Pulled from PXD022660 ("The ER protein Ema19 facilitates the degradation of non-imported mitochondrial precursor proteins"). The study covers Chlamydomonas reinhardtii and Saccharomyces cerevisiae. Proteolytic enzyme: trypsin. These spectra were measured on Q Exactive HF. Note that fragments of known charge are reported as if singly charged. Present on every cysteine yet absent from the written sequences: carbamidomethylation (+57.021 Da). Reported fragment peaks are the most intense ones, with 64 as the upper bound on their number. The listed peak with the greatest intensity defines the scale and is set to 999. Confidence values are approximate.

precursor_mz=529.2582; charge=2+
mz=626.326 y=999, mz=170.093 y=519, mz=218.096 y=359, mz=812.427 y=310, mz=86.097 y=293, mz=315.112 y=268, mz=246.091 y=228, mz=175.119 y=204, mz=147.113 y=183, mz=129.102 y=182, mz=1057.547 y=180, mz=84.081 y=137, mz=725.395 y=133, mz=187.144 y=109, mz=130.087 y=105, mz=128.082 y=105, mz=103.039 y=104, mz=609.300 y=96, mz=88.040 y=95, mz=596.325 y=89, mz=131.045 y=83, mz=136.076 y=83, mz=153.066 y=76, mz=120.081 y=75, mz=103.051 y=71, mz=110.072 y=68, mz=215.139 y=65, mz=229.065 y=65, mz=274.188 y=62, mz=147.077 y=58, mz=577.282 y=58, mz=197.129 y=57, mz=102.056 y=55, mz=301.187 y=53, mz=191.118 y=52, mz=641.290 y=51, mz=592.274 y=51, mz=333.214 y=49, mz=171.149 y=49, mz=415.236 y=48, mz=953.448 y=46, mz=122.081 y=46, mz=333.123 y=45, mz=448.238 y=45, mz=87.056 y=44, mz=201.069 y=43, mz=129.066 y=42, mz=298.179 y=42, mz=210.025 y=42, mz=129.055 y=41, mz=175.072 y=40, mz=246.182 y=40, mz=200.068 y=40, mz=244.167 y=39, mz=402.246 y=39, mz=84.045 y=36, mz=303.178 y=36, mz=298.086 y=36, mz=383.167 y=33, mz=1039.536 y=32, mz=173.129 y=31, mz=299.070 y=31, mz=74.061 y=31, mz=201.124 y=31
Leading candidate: NMSVPNNGPK
Chance of being right: 0.99
Alternative assignments: none in contention
Mods: none; Precursor mass error: -0.4 ppm; Bonds covered: 6 of 9; Source protein: Nucleolar protein NET1 (NET1, P47035); Organism: Saccharomyces cerevisiae; Measured neutral mass: 1056.502 Da; Residues the ladder does not order: N1-M2, P5-N7
Peak labels: 84.081 (immonium K-NH3), 87.056 (a1), 129.102 (y1-H2O), 130.087 (y1-NH3), 147.113 (y1), 197.129 (int(VP)), 218.096 (a2), 229.065 (b2-NH3), 244.167 (y2), 246.091 (b2), 301.187 (y3), 315.112 (b3-H2O), 333.123 (b3), 383.167 (int(PNNG)), 609.300 (y6-NH3), 626.326 (y6), 725.395 (y7), 812.427 (y8)